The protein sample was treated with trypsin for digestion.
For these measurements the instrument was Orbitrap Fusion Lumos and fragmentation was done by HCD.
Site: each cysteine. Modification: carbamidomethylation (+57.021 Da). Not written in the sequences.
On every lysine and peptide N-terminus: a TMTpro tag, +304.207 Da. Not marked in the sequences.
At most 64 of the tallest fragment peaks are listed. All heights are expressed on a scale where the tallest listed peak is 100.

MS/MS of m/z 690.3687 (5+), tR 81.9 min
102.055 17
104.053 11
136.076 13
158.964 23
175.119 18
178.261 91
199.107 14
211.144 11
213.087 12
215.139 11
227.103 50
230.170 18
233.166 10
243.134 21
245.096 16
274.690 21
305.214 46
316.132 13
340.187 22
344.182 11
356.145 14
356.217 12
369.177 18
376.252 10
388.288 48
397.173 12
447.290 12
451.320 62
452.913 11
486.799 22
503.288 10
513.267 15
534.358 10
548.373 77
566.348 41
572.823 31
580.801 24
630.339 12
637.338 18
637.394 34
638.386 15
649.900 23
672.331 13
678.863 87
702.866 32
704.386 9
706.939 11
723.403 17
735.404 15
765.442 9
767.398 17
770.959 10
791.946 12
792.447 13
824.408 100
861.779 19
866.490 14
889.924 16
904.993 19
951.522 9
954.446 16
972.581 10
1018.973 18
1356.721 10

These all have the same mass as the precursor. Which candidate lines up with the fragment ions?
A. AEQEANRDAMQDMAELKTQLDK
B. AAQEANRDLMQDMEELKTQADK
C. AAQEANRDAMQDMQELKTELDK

AAQEANRDLMQDMEELKTQADK, option B. Totals of matched b and y ions: 3 for A, 17 for B and 6 for C.

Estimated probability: 0.99
Peak identities: y1 at 451.320 | y2 at 566.348 | y3 at 637.394 | y4 at 765.442 | y5 at 866.490 | y6^2 at 649.900 | y8^2 at 770.959 | b1 at 376.252 | b2 at 447.290 | b4 at 704.386 | b8^2 at 580.801 | b9^2 at 637.338 | b10^2 at 702.866 | b12^2 at 824.408 | b13^2 at 889.924 | b14^2 at 954.446 | b15^2 at 1018.973 | imm E at 102.055 | imm M at 104.053 | cleaved tag at 305.214